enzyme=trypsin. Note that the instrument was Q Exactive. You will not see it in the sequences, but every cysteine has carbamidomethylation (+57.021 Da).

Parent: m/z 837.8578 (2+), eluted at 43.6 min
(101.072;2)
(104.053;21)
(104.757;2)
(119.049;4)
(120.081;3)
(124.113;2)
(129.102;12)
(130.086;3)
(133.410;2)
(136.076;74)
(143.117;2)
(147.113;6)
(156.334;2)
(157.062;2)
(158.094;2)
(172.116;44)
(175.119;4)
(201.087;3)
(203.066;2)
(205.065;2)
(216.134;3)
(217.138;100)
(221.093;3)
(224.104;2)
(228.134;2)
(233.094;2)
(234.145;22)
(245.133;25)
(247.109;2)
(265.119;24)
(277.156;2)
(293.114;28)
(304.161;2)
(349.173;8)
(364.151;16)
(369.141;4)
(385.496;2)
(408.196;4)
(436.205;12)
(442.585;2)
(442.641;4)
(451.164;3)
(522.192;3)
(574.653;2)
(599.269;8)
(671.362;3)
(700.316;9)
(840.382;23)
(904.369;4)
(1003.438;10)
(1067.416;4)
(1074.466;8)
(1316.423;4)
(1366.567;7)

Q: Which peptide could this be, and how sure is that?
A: MIYEAYGM[+15.9949]TYSDSK - 99%

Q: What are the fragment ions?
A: imm(M) (104.053), y1-18 (129.102), y1-17 (130.086), imm(Y) (136.076), y1 (147.113), EA internal (201.087), SD internal (203.066), GM[+15.9949] internal (205.065), y2-18 (216.134), a2 (217.138), YG internal (221.093), y2 (234.145), b2 (245.133), TY-18 internal (247.109), TY internal (265.119), IY internal (277.156), YE internal (293.114), y3 (349.173), YEA internal (364.151), b3 (408.196), y4 (436.205), y5 (599.269), y6 (700.316), y8 (904.369), y9-64 (1003.438)

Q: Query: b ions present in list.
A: b2 and b3.

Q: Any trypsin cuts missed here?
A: The peptide contains none.

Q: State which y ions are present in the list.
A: y1, y2, y3, y4, y5, y6 and y8.